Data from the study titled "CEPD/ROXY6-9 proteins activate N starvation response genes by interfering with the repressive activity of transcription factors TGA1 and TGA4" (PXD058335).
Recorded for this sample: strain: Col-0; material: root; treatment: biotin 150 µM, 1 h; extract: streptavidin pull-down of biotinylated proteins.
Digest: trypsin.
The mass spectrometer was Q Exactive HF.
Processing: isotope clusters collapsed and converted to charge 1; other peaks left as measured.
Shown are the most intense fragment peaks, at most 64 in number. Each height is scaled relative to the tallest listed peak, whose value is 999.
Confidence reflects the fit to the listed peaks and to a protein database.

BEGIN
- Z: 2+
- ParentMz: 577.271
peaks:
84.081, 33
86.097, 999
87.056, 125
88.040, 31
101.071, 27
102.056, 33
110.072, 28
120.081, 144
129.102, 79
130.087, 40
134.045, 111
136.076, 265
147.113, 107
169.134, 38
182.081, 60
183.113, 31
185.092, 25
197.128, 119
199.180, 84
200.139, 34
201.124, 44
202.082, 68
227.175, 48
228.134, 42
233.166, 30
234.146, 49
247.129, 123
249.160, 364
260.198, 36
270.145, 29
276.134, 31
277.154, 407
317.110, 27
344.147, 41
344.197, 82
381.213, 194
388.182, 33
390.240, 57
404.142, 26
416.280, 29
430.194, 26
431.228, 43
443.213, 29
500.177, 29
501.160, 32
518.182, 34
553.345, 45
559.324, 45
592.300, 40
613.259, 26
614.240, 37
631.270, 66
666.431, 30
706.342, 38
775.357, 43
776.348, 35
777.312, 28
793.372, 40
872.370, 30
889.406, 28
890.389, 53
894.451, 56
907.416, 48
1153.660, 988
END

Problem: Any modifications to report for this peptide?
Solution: None.

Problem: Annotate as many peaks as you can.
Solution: Imm-L/I (86.10); Imm-N (87.06); Imm-D (88.04); y1 (134.05); Imm-Y (136.08); int(IS-H2O) (183.11); int(LI-CO) (199.18); int(NI-CO) (200.14); int(IS) (201.12); int(NS) (202.08); int(LI) (227.18); int(NI) (228.13); y2 (247.13); a2 (249.16); b2 (277.15); int(SDN) (317.11); y3-NH3 (344.15); b3 (390.24); int(SDNS) (404.14); y4-H2O (430.19); b5 (592.30); b6 (706.34); b7-H2O (775.36); b7-NH3 (776.35); b7 (793.37); b8-H2O (889.41); b8-NH3 (890.39); b8 (907.42)

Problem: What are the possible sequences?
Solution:
1) YLISDNSNID, very high

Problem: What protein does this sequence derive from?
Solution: Acetyl-CoA carboxylase 1 (ACC1, Q38970), residues 690 to 699.

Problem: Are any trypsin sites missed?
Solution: No missed sites.

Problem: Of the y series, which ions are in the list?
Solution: y1 and y2.